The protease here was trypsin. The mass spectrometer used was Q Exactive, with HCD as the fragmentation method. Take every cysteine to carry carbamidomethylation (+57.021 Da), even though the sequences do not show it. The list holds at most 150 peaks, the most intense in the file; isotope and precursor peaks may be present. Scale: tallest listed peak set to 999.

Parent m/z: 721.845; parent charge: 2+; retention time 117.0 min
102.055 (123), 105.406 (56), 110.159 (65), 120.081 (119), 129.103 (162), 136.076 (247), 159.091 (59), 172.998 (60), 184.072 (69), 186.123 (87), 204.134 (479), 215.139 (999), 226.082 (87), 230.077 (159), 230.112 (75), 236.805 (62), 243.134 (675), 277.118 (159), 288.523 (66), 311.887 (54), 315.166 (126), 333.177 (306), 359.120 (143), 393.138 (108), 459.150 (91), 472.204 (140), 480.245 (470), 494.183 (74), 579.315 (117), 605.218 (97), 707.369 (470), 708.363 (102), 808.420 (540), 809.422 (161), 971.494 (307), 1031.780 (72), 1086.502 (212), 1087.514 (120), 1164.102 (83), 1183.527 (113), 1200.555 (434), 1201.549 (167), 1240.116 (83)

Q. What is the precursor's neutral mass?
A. The expression (m/z − 1.00728) × 2 evaluates to 1441.675 Da.

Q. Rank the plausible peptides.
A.
* LENDYTGAVFEGK - very high

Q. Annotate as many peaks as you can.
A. 204.134: y2, 333.177: y3, 480.245: y4, 579.315: y5, 707.369: y7, 808.420: y8, 1086.502: y10, 1200.555: y11, 243.134: b2, 472.204: b4, 129.103: y1-H2O, 186.123: y2-H2O, 315.166: y3-H2O, 1183.527: y11-NH3, 215.139: a2, 230.077: ND internal, 230.112: TGA internal, 277.118: FE internal, 359.120: END internal, 393.138: NDY internal, 102.055: imm. E, 120.081: imm. F, 136.076: imm. Y, 809.422: y8 isotope, 1087.514: y10 isotope, 1201.549: y11 isotope

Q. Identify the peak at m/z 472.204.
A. Peak m/z 472.204 -> b4: the first 4 residues (LEND), charge 1+.

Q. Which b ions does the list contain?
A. b2 and b4.

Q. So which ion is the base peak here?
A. Peak m/z 215.139 -> a2: the first 2 residues (LE), charge 1+, minus CO.

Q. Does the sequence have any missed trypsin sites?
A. No, none.